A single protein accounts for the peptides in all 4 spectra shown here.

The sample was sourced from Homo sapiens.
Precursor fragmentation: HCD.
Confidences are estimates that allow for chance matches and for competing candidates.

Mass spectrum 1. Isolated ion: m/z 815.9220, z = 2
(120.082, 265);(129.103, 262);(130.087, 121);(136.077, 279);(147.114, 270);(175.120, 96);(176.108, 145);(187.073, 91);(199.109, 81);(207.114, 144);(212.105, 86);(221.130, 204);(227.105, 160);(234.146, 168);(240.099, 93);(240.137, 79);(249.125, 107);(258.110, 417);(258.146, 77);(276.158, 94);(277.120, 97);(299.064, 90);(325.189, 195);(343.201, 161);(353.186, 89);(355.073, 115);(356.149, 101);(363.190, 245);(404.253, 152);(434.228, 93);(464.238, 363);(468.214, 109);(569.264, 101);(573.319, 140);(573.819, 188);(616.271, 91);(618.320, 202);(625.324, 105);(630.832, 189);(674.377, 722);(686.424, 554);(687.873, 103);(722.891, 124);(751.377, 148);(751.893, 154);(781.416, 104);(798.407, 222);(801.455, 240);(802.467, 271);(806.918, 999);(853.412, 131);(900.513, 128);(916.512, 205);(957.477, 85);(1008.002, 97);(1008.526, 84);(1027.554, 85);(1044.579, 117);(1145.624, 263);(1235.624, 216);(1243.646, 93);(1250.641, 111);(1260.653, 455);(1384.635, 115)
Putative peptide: EGAIDTQNKPITSEK
Certainty: 99%
Could also be: n/a
What each peak is:
| m/z | ion |
|---|---|
| 129.10 | y1-18 |
| 130.09 | y1-17 |
| 147.11 | y1 |
| 187.07 | b2 |
| 240.10 | b3-18 |
| 258.11 | b3 |
| 258.15 | y2-18 |
| 276.16 | y2 |
| 353.19 | b4-18 |
| 363.19 | y3 |
| 464.24 | y4 |
| 468.21 | b5-18 |
| 569.26 | b6-18 |
| 573.32 | y10^2 |
| 573.82 | y10^2 13C |
| 630.83 | y11^2 |
| 674.38 | y6 |
| 722.89 | y13^2 |
| 802.47 | y7 |
| 806.92 | p-18^2 |
| 916.51 | y8 |
| 957.48 | b9 |
| 1027.55 | y9-17 |
| 1044.58 | y9 |
| 1145.62 | y10 |
| 1250.64 | b12-18 |
| 1260.65 | y11 |

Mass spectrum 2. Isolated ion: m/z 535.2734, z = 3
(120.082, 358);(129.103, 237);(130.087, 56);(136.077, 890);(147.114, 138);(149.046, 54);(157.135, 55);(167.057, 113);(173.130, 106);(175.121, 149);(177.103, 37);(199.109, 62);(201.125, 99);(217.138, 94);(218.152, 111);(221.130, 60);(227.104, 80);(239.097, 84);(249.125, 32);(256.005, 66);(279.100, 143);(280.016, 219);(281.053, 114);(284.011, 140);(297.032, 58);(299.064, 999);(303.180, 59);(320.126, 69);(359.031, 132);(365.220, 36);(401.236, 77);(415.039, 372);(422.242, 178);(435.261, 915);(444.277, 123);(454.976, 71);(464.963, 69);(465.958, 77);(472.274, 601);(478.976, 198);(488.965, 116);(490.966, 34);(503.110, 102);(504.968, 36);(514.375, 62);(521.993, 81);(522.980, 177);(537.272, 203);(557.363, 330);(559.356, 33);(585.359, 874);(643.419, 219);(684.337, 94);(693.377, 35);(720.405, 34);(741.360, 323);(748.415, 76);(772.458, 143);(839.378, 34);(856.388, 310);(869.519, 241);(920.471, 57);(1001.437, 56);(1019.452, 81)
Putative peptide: RMLAIYDGFDGFAK
Certainty: 99%
Could also be: n/a
What each peak is:
| m/z | ion |
|---|---|
| 120.08 | immonium F |
| 129.10 | y1-18 |
| 130.09 | y1-17 |
| 136.08 | immonium Y |
| 147.11 | y1 |
| 201.13 | y2-17 |
| 218.15 | y2 |
| 279.10 | internal-YD |
| 320.13 | internal-DGF |
| 365.22 | y3 |
| 401.24 | b3 |
| 422.24 | y4 |
| 444.28 | a4 |
| 472.27 | b4 |
| 537.27 | y5 |
| 557.36 | a5 |
| 585.36 | b5 |
| 684.34 | y6 |
| 741.36 | y7 |
| 748.42 | b6 |
| 856.39 | y8 |
| 920.47 | b8 |
| 1001.44 | y9-18 |
| 1019.45 | y9 |

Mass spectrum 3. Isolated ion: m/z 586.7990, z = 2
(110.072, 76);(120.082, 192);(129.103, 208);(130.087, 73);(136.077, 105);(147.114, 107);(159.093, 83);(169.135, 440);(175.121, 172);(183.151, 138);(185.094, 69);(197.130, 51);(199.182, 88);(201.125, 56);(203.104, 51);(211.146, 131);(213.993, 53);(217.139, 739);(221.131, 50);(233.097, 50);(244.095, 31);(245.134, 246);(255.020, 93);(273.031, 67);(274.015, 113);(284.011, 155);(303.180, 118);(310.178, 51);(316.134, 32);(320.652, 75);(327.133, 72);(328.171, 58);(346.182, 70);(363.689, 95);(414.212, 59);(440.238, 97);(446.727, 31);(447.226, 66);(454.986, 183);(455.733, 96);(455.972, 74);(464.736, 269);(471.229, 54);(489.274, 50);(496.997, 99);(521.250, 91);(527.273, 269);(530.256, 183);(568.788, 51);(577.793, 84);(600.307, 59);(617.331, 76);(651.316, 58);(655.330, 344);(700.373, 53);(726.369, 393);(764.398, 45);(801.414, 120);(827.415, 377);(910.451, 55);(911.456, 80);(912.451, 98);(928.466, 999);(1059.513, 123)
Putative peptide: IMTTAQSHQR
Certainty: 99%
Could also be: n/a
What each peak is:
| m/z | ion |
|---|---|
| 110.07 | immonium H |
| 175.12 | y1 |
| 185.09 | internal-TT-18 |
| 203.10 | internal-TT |
| 217.14 | a2 |
| 233.10 | internal-MT |
| 245.13 | b2 |
| 303.18 | y2 |
| 328.17 | y5^2 |
| 346.18 | b3 |
| 363.69 | y6^2 |
| 414.21 | y7^2 |
| 440.24 | y3 |
| 447.23 | b4 |
| 455.73 | y8-18^2 |
| 464.74 | y8^2 |
| 521.25 | y9-18^2 |
| 527.27 | y4 |
| 530.26 | y9^2 |
| 577.79 | p-18^2 |
| 655.33 | y5 |
| 726.37 | y6 |
| 827.42 | y7 |
| 910.45 | y8-18 |
| 928.47 | y8 |
| 1059.51 | y9 |

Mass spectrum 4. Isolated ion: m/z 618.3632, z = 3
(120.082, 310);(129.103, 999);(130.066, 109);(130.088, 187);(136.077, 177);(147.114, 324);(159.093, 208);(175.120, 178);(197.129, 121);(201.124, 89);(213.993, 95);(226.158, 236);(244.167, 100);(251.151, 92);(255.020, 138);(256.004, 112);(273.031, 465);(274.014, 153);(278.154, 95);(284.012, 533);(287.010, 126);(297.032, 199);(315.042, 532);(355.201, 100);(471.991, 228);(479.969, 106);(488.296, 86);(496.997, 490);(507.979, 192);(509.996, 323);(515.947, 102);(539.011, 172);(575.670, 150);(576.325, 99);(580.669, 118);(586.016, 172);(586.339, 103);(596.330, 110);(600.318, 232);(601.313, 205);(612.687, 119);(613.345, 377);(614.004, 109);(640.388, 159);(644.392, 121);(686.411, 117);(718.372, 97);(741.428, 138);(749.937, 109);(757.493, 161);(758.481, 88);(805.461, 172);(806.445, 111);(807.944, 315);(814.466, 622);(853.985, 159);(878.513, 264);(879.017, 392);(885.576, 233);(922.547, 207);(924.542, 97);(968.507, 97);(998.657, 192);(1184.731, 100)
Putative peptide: PKEQWWLKLRPLMK
Certainty: 99%
Could also be: n/a
What each peak is:
| m/z | ion |
|---|---|
| 129.10 | y1-18 |
| 130.09 | y1-17 |
| 147.11 | y1 |
| 159.09 | immonium W |
| 226.16 | b2 |
| 278.15 | y2 |
| 355.20 | b3 |
| 488.30 | y4 |
| 586.02 | y13^3 |
| 596.33 | b9-18^2 |
| 612.69 | p-17^3 |
| 644.39 | y5 |
| 741.43 | y11-17^2 |
| 749.94 | y11^2 |
| 757.49 | y6 |
| 805.46 | y12-18^2 |
| 814.47 | y12^2 |
| 853.99 | b13^2 |
| 878.51 | y13^2 |
| 879.02 | y13^2 13C |
| 885.58 | y7 |
| 968.51 | b7 |
| 998.66 | y8 |
| 1184.73 | y9 |

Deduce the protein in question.
ATP-dependent 6-phosphofructokinase, platelet type (PFKP, Q01813).

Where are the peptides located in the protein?
IMTTAQSHQR (201-210), EGAIDTQNKPITSEK (273-287), RMLAIYDGFDGFAK (442-455), PKEQWWLKLRPLMK (746-759).

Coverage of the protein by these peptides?
Of the 784 residues in the protein, the peptides cover 53, or 7%.